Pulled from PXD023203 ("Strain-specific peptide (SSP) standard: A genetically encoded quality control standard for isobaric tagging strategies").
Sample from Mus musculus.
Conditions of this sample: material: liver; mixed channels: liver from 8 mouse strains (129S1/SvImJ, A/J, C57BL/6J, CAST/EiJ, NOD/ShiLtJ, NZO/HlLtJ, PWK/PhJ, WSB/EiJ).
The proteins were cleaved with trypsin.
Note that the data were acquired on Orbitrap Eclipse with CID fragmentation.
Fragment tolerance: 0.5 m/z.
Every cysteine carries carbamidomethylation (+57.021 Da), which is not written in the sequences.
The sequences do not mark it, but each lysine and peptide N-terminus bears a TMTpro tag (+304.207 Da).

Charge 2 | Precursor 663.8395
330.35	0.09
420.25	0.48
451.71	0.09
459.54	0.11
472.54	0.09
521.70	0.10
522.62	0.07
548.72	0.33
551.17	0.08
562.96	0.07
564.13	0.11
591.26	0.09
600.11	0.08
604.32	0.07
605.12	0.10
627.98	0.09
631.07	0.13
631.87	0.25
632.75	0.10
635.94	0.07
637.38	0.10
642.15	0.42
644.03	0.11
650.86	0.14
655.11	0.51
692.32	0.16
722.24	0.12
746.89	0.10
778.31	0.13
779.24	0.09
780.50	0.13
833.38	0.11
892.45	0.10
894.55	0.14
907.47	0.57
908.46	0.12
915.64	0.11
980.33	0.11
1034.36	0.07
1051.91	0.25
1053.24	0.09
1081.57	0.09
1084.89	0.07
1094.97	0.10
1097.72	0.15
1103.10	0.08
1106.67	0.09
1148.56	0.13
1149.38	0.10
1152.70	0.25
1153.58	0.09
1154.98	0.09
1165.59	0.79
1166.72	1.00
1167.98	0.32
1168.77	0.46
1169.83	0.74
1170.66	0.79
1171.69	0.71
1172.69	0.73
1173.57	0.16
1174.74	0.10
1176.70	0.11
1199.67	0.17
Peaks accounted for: 420.25 = b1, 551.17 = y5, 655.11 = parent-H2O++, 722.24 = y7, 833.38 = b6, 907.47 = y9, 908.46 = y9 isotope, 1034.36 = b8-NH3, 1152.70 = b9, 1153.58 = b9 isotope
Candidate peptides:
1) DANGNGFATR: confident, 99%
Modifications: only the fixed ones | Calculated monoisotopic mass: 1325.6649 Da | Precursor mass error: -0.3 ppm | Cleavages seen: 5 of 9 | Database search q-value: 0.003 | Protein: 40S ribosomal protein S4 (Rps4l, Q3V1Z5)